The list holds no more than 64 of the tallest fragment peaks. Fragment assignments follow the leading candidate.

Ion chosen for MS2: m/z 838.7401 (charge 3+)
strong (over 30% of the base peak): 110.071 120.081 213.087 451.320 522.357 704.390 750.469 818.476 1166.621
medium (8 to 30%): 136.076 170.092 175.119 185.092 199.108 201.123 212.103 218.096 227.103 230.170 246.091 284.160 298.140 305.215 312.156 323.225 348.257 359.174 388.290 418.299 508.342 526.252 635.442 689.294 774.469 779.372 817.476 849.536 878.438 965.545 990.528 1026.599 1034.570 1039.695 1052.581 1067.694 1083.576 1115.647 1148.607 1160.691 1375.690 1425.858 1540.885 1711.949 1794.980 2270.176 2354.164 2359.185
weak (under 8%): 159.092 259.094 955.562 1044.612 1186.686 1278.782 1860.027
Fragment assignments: 451.32 (y1+ +K(tmtpro)), 522.36 (y2+ +A), 635.44 (y3+ +L), 750.47 (y4+ +D), 849.54 (y5+ +V), 1160.69 (y8+ +PDV), 246.09 (b2+ +NM), 359.17 (b3+ +I), 689.29 (b6+ +ENS), 218.10 (a2+), 312.16 (int(PDV)), 526.25 (int(PDVVD)), 120.08 (imm F), 305.22 (intact tag)
Call: NMIENSMFEEEPDVVDLAK(tmtpro) (99%)
Calculated monoisotopic mass: 2513.1990 Da
Intensity explained: 37%
Bond coverage: 9 of 18
Order not fixed by the main ion series: N1-M2, E4-S6, M7-E11, P12-V14

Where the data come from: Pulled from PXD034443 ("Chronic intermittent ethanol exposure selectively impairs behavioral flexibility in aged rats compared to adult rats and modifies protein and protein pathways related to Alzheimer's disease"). Organism of origin: Rattus norvegicus. Experimental condition: material: hippocampus; time: young adult (8 weeks old at start); tmt mix: ethanol gavage and water gavage rats; fraction: 7. Protein digestion was performed with trypsin. Instrument for these spectra: Q Exactive HF.